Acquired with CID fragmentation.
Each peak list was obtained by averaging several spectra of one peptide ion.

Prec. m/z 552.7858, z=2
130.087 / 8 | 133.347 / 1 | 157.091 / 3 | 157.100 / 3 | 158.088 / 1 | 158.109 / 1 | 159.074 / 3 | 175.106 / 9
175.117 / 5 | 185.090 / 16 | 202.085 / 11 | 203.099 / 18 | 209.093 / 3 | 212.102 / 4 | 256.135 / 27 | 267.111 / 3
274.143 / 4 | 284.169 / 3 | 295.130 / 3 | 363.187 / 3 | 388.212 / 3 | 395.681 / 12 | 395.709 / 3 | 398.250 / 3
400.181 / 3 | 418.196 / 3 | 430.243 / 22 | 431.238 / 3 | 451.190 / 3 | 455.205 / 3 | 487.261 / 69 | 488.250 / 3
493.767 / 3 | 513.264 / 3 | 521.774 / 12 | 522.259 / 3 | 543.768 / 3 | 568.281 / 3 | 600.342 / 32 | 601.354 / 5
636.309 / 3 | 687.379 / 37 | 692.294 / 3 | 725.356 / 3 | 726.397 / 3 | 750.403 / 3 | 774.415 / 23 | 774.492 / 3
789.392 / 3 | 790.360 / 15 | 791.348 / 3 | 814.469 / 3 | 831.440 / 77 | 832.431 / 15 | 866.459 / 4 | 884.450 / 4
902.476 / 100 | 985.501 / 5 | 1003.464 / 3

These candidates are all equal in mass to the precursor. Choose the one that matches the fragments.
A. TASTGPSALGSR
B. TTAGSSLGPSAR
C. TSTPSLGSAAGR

It's B: TTAGSSLGPSAR. The matched b and y ions number 3 for A, 11 for B and 1 for C.

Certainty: 0.99
Fragment ions: 158.088: y1-NH3; 159.074: internal-SA; 175.106: a2; 175.117: y1; 185.090: b2-H2O; 203.099: b2; 256.135: b3-H2O; 274.143: b3; 400.181: b5-H2O; 418.196: b5; 430.243: y4; 431.238: y4 13C; 487.261: y5; 493.767: y11-NH3(2+); 543.768: precursor-H2O(2+); 600.342: y6; 601.354: y6 13C; 687.379: y7; 774.415: y8; 831.440: y9; 832.431: y9 13C; 884.450: y10-H2O; 902.476: y10; 985.501: y11-H2O